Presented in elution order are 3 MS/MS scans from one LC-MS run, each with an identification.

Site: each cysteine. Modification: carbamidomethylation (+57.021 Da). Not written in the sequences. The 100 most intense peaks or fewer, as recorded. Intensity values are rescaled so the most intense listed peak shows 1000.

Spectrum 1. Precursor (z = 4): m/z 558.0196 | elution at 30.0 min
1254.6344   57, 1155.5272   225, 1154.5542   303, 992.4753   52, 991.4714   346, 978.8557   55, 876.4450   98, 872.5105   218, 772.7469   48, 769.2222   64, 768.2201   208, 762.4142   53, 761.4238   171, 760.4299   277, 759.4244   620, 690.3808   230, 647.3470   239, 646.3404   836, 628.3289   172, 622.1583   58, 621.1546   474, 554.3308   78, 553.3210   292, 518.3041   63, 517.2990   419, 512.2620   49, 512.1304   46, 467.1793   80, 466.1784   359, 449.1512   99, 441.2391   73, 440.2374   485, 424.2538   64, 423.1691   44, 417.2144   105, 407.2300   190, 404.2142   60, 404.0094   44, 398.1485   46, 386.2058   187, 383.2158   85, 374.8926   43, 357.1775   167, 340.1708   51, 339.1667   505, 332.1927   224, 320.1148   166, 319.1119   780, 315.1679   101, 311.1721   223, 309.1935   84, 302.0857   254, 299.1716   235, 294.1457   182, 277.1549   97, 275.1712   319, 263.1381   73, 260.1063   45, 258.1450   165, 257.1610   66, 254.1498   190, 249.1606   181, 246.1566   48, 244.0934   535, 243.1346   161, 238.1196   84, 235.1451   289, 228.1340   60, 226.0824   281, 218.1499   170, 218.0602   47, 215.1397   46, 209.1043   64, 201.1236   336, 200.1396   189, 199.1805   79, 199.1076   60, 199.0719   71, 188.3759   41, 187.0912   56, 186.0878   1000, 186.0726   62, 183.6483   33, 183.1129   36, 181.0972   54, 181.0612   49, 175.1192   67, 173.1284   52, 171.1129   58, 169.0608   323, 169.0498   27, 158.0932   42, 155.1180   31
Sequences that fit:
- ANIYVCGPTVYDDAHLGHAR, 99%
Formula: C97H145N29O30S
Peak annotations:
- 175.12: y_1
- 246.16: y_2
- 383.22: y_3
- 440.24: y_4
- 553.32: y_5
- 690.38: y_6
- 761.42: y_7
- 876.45: y_8
- 991.47: y_9
- 186.09: b_2
- 299.17: b_3
- 169.06: b_2-NH3
- 158.09: a_2
- 423.17: internal YVC
- 187.09: b_2 isotope
- 441.24: y_4 isotope
- 992.48: y_9 isotope

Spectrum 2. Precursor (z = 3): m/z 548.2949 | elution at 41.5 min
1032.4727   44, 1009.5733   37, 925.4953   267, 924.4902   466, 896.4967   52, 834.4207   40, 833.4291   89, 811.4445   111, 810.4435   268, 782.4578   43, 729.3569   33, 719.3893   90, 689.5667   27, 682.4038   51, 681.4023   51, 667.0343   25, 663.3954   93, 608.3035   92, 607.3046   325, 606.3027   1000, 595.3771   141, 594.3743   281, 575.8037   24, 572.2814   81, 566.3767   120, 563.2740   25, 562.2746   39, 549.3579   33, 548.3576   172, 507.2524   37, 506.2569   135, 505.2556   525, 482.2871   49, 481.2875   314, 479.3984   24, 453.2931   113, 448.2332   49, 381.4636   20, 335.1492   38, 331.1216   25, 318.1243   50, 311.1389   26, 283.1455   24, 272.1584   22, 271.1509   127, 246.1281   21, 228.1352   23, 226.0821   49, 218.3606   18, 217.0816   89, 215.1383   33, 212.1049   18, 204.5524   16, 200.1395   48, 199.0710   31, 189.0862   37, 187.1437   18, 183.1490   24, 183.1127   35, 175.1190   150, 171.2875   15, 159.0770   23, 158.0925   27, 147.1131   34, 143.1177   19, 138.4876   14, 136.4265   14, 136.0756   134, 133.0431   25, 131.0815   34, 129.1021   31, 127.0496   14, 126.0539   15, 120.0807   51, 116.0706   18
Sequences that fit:
- RNPILSENITGLCR, 99%
Formula: C68H119N23O22S
Peak annotations:
- 175.12: y_1
- 335.15: y_2
- 448.23: y_3
- 505.26: y_4
- 606.30: y_5
- 719.39: y_6
- 833.43: y_7
- 271.15: b_2
- 481.29: b_4
- 594.37: b_5
- 681.40: b_6
- 810.44: b_7
- 924.49: b_8
- 158.09: y_1-NH3
- 318.12: y_2-NH3
- 1032.47: y_9-NH3
- 663.40: b_6-H2O
- 453.29: a_4
- 566.38: a_5
- 896.50: a_8
- 131.08: internal TG-CO
- 159.08: internal TG
- 187.14: internal IT-CO
- 189.09: internal SE-CO
- 199.07: internal SE-H2O
- 200.14: internal NI-CO
- 212.10: internal NP
- 215.14: internal IT
- 217.08: internal SE
- 228.14: internal NI
- 272.16: internal ITG
- 331.12: internal SEN
- 133.04: imm. C(cam)
- 482.29: b_4 isotope
- 506.26: y_4 isotope
- 595.38: b_5 isotope
- 607.30: y_5 isotope
- 608.30: y_5 2nd isotope
- 811.44: b_7 isotope
- 925.50: b_8 isotope

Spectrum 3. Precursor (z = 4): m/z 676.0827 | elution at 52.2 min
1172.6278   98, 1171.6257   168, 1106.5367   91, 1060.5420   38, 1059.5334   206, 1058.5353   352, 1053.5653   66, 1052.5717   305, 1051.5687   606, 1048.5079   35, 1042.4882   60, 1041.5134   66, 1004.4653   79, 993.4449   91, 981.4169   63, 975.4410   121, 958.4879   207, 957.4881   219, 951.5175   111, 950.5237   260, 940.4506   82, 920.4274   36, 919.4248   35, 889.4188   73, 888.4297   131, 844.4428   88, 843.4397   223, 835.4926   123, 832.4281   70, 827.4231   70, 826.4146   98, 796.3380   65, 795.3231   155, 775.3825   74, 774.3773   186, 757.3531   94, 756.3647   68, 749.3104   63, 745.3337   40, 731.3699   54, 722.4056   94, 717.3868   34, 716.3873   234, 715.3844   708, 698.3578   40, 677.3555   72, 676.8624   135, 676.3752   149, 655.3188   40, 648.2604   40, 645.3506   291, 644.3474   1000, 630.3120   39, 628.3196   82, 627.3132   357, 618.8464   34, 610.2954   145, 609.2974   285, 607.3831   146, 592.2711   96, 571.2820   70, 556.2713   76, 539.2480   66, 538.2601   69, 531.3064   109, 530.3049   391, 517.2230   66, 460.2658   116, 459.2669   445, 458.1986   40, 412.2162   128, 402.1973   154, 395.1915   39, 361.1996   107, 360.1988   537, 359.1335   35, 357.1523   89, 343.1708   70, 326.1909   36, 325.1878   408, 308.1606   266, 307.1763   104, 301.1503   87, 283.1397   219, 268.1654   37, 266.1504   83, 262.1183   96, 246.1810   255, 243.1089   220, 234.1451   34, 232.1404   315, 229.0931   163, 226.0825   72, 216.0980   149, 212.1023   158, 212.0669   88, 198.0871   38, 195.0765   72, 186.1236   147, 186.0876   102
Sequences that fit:
- NPISGSAFNNATNNQLTNQANAVQGR, 99%
Formula: C110H177N39O41
Peak annotations:
- 232.14: y_2
- 360.20: y_3
- 459.27: y_4
- 530.30: y_5
- 644.35: y_6
- 715.38: y_7
- 843.44: y_8
- 957.49: y_9
- 1058.54: y_10
- 1171.63: y_11
- 212.10: b_2
- 325.19: b_3
- 412.22: b_4
- 556.27: b_6
- 627.31: b_7
- 774.38: b_8
- 888.43: b_9
- 343.17: y_3-NH3
- 698.36: y_7-NH3
- 826.41: y_8-NH3
- 940.45: y_9-NH3
- 1041.51: y_10-NH3
- 195.08: b_2-NH3
- 307.18: b_3-H2O
- 308.16: b_3-NH3
- 395.19: b_4-NH3
- 538.26: b_6-H2O
- 539.25: b_6-NH3
- 609.30: b_7-H2O
- 756.36: b_8-H2O
- 757.35: b_8-NH3
- 186.09: internal NA
- 198.09: internal TN-H2O
- 216.10: internal TN
- 229.09: internal NN
- 243.11: internal NQ
- 262.12: internal FN
- 357.15: internal NNQ
- 458.20: internal TNNQ
- 326.19: b_3 isotope
- 361.20: y_3 isotope
- 460.27: y_4 isotope
- 531.31: y_5 isotope
- 610.30: b_7-H2O isotope
- 628.32: b_7 isotope
- 645.35: y_6 isotope
- 716.39: y_7 isotope
- 717.39: y_7 2nd isotope
- 775.38: b_8 isotope
- 827.42: y_8-NH3 isotope
- 844.44: y_8 isotope
- 958.49: y_9 isotope
- 1059.53: y_10 isotope
- 1060.54: y_10 2nd isotope
- 1172.63: y_11 isotope

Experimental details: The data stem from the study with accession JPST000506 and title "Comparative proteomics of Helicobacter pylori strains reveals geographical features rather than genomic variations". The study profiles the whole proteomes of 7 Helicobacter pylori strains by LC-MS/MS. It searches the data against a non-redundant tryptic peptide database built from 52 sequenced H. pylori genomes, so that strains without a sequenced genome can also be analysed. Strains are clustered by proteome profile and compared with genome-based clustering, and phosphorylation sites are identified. Conditions of this sample: organism: Helicobacter pylori. Protease for the digest: trypsin.